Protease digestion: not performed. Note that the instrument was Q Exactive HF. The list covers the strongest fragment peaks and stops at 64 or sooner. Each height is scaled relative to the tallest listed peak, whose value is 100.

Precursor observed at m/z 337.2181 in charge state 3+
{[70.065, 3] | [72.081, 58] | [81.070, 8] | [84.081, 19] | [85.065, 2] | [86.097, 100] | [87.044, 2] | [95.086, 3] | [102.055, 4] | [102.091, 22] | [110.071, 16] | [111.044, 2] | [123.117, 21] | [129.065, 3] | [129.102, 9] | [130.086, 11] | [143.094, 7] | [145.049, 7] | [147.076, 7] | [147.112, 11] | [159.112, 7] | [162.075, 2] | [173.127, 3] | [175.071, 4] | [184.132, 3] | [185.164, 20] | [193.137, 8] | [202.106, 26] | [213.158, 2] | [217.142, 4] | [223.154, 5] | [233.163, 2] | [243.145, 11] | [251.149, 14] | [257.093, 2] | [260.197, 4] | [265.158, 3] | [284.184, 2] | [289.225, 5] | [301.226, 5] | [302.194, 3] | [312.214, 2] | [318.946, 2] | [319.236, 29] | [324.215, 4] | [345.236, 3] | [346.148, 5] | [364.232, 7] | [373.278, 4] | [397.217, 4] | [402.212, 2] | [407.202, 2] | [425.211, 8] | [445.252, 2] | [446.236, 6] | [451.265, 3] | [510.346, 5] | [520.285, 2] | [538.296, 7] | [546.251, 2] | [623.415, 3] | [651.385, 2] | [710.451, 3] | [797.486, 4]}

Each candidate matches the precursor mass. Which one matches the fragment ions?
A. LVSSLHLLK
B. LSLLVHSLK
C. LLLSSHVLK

Answer: A (LVSSLHLLK).

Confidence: 99%
Fragment assignments:
m/z 72.081: imm. V
m/z 84.081: imm. K-NH3
m/z 86.097: imm. L/I
m/z 110.071: imm. H
m/z 129.102: y1-H2O
m/z 130.086: y1-NH3
m/z 147.076: internal-SS-CO
m/z 147.112: y1
m/z 175.071: internal-SS
m/z 185.164: a2
m/z 213.158: b2
m/z 223.154: internal-LH-CO
m/z 251.149: internal-LH
m/z 260.197: y2
m/z 312.214: y5++
m/z 364.232: internal-LHL
m/z 373.278: y3
m/z 425.211: internal-SSLH
m/z 451.265: internal-SLHL
m/z 623.415: y5
m/z 710.451: y6
m/z 797.486: y7